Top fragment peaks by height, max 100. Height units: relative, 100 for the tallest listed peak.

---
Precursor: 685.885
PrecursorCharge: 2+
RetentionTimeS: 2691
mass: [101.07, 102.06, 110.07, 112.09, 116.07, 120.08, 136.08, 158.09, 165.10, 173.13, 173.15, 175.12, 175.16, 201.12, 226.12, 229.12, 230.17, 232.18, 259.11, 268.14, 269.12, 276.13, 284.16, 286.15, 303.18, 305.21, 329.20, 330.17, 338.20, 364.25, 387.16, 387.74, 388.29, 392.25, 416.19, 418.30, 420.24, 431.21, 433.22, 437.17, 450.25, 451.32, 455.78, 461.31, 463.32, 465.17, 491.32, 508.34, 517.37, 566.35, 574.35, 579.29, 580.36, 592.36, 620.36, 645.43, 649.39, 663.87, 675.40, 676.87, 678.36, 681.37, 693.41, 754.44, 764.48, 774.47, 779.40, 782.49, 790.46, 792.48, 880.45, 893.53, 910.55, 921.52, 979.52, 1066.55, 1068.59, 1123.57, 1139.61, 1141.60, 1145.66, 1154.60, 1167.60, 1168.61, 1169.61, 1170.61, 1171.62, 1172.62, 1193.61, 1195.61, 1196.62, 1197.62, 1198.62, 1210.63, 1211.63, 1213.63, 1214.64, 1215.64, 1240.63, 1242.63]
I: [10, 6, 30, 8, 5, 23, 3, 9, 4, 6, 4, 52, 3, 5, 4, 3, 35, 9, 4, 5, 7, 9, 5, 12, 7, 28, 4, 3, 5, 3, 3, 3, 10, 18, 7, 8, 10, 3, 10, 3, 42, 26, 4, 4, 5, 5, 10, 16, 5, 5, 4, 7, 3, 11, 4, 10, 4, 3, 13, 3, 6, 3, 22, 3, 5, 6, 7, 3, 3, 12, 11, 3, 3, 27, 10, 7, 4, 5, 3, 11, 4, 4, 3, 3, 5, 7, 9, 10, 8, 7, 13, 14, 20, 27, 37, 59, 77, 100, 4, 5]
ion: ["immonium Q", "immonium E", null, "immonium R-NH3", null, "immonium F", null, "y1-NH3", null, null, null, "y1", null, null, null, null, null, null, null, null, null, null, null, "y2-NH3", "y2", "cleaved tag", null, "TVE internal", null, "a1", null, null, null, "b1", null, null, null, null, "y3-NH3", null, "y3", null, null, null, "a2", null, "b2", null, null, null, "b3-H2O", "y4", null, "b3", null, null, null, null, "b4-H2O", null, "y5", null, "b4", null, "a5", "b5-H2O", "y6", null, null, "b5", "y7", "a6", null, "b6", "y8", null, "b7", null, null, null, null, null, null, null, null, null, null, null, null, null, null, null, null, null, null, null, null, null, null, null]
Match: (+304.21)-SVTTVEFQR
Est. probability: 0.99
Modifications: a TMTpro tag on the N-terminus | Calculated mass: 1369.7526 Da | Organism: Arabidopsis thaliana | Measured neutral mass: 1369.755 Da

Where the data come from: Sample origin: Arabidopsis thaliana. Peptides were generated by digestion with trypsin. Precursors were fragmented using HCD; instrument: Q Exactive HF.